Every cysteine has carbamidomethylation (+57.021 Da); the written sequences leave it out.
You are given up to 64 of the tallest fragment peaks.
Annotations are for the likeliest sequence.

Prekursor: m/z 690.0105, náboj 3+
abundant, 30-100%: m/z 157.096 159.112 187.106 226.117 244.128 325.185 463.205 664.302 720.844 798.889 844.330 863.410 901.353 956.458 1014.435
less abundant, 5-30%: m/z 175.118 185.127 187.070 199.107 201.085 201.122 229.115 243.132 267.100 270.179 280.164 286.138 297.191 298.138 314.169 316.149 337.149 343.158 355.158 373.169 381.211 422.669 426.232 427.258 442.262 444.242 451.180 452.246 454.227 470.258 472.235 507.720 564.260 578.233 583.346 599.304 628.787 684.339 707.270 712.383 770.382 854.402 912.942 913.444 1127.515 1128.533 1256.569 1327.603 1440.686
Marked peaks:
b2: 157.10
int(VS-CO): 159.11
y1: 175.12
int(LA): 185.13
int(EG): 187.07
int(VS): 187.11
int(AE): 201.09
int(VE-CO): 201.12
b3-H2O: 226.12
int(VE): 229.12
int(EL): 243.13
b3: 244.13
int(GVL): 270.18
int(VEG): 286.14
int(SVE-H2O): 298.14
int(LAE): 314.17
int(SVE): 316.15
b4-H2O: 325.19
int(SVEG): 373.17
y7²⁺: 422.67
a5: 444.24
y8²⁺: 451.18
b5-H2O: 454.23
y4: 463.21
b5: 472.24
y9²⁺: 507.72
y10²⁺: 564.26
y5: 578.23
y11²⁺: 628.79
y12²⁺: 664.30
y6: 707.27
y13²⁺: 720.84
y14²⁺: 770.38
y15²⁺: 798.89
y7: 844.33
y16-H2O²⁺: 854.40
y16²⁺: 863.41
y8: 901.35
y17²⁺: 912.94
y17²⁺ 13C: 913.44
y18²⁺: 956.46
y9: 1014.44
y10: 1127.52
y11: 1256.57
y12: 1327.60
y13: 1440.69
Shortlist:
1. GVSVEGVLAELIGHEN[+0.9840]GCAR - high, 99%
Modified residues: deamidation on N16
Elemental formula: C86H142N26O31S
Monoisotopic mass: 2067.0055 Da
Bond coverage: 16 of 19
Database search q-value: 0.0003
Source protein: Pyruvate dehydrogenase E1 component subunit alpha (TRIADDRAFT_63947, B3RY46)
Order not fixed by the main ion series: G1-V2, G17-A19

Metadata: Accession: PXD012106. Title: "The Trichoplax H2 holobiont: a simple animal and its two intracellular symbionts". Organism: Trichoplax sp. H2. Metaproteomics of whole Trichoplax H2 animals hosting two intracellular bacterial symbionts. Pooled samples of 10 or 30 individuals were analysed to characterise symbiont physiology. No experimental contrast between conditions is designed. Conditions of this sample: material: whole animals. Protease used: trypsin. MS2 spectra: HCD, acquired on Q Exactive.